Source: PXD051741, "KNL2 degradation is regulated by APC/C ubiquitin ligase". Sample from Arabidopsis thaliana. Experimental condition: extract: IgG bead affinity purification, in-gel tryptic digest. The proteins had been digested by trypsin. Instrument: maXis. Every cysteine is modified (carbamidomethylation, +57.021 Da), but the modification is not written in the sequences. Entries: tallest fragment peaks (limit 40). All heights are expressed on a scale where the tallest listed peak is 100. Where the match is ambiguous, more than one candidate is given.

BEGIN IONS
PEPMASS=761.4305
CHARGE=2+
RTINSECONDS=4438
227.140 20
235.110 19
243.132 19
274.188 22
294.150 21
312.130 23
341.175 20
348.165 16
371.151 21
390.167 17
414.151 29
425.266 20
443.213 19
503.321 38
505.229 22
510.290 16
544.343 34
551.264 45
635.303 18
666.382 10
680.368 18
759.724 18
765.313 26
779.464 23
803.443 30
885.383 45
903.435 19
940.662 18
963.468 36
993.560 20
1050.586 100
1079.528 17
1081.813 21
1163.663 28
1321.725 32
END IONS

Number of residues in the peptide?
The peptide has 15 residues.

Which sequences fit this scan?
SLSALGDVIYALATK (confidence 99%)

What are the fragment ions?
1050.586 [y10], 503.321 [y5], 1321.725 [y13], 1163.663 [y11], 779.464 [y7], 993.560 [y9], 341.175 [b4-H2O], 666.382 [y6]

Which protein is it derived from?
Kinesin-like protein KIN-14R (KIN14R, F4IJK6), residues 671 to 685; it is shared, with other genes numbering 5.

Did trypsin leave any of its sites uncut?
Count: 0.

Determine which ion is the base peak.
The peak at m/z 1050.586 is assigned to y10, which represents the last 10 residues (GDVIYALATK), charge 1+.

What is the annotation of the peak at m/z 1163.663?
m/z 1163.663, ion y11, the last 11 residues (LGDVIYALATK), charge 1+.